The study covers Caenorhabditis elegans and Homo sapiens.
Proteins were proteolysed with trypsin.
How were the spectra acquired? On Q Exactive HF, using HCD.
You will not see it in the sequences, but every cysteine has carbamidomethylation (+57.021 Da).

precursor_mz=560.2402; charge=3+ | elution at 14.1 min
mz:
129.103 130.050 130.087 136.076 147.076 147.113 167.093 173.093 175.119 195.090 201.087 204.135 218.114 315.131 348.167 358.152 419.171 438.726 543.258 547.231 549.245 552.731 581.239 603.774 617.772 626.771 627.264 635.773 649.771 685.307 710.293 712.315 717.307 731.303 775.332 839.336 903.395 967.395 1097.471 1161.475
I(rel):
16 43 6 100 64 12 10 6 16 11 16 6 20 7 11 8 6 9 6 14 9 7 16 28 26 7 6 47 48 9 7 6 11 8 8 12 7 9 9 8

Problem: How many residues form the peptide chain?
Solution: Residues: 13.

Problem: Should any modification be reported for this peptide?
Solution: Yes, list oxidation on M1.

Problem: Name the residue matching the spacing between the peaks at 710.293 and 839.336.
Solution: Gap 129.043: glutamate (E), residue mass 129.043.

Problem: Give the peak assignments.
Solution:
147.076,y1
218.114,y2
712.315,y6
419.171,b3
547.231,b4
710.293,b5
839.336,b6
967.395,b7
552.731,b8++
1161.475,b9
581.239,b9++
649.771,b10++
731.303,b11++
130.050,y1-NH3
201.087,y2-NH3
903.395,b7-CH4SO
1097.471,b9-CH4SO
358.152,int. GHY
136.076,Imm-Y

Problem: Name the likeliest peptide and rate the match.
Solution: M(ox)RDQYEQHGHYAQ
Confidence in the match: very high

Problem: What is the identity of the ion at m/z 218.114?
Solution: Assignment for m/z 218.114: y2, i.e. the last 2 residues (AQ), charge 1+.

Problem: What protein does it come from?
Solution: NADH dehydrogenase [ubiquinone] 1 beta subcomplex subunit 5, mitochondrial (ndub-5, H2KYV1, Caenorhabditis elegans), residues 174 to 186.